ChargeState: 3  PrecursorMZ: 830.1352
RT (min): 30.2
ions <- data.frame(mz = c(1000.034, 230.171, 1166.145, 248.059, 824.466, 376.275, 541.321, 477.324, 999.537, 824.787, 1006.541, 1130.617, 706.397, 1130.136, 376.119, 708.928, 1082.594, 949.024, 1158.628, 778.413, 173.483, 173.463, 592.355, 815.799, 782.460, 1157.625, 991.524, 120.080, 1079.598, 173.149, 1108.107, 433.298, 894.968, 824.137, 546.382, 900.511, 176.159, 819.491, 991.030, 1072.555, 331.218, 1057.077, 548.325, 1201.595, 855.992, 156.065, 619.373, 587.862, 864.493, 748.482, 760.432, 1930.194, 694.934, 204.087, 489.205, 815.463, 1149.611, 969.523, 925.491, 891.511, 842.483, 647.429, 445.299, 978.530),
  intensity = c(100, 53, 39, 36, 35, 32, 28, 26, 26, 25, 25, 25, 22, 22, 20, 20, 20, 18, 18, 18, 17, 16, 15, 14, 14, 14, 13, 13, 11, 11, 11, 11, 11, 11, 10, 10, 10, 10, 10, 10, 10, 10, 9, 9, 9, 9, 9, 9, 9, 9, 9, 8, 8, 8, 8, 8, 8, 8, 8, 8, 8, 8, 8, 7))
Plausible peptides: no reliable match
Observed mass: 2487.384 Da

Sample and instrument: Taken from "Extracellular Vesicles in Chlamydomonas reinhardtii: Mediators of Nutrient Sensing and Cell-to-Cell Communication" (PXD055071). Species of origin: Chlamydomonas reinhardtii. Experimental condition: material: extracellular vesicles from culture medium. Digested with trypsin. Run on Orbitrap Fusion, fragmented with HCD.